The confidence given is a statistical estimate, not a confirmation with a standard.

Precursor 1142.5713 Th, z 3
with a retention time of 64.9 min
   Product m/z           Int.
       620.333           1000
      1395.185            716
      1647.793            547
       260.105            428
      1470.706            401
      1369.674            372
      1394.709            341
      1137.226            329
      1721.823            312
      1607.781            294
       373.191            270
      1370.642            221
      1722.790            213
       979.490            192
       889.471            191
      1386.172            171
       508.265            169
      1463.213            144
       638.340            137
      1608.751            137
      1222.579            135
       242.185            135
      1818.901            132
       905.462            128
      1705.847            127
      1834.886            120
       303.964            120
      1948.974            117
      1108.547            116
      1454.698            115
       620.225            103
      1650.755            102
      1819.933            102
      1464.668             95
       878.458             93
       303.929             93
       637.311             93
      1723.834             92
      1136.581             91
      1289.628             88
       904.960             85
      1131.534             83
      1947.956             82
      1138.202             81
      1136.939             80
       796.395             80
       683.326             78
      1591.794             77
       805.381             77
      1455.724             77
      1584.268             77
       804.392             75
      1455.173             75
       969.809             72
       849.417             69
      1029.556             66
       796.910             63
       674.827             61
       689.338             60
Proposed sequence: C(cam)VIKHPNGTQETILLNHTFNETQIEWFR
Confidence: almost certain, 99%
PTMs: carbamidomethylation on C1 | Elemental formula: C153H233N43O45S | Theoretical neutral mass: 3424.6986 Da | Mass error: -1.9 ppm | Backbone bonds with an ion: 17 of 27 | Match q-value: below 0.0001 | Protein match: Aconitate hydratase, mitochondrial (Aco2, Q99KI0) | Position in protein: 740-767 | Precursor neutral mass: 3424.692 Da | Order not shown by the fragments: C1-V2, P6-T12, Q23-I24, W26-R28
Peaks accounted for: {"242.185": "int. IK", "260.105": "b2", "373.191": "b3", "508.265": "y3", "620.333": "b5-H2O", "637.311": "y4", "638.340": "b5", "674.827": "b12-NH3(2+)", "683.326": "b12(2+)", "804.392": "y12(2+)", "878.458": "y6", "979.490": "y7", "1108.547": "y8", "1136.581": "prec-H2O(3+)", "1222.579": "y9", "1369.674": "y10", "1386.172": "y23-NH3(2+)", "1394.709": "y23(2+)", "1395.185": "b24(2+)", "1454.698": "y24-NH3(2+)", "1463.213": "y24(2+)", "1470.706": "y11", "1607.781": "y12", "1721.823": "y13", "1834.886": "y14", "1947.956": "y15", "1948.974": "y15 M+1"}

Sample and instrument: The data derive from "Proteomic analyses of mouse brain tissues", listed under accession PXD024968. Species: Mus musculus. Digestion enzyme: trypsin. Acquisition: HCD on Q Exactive HF.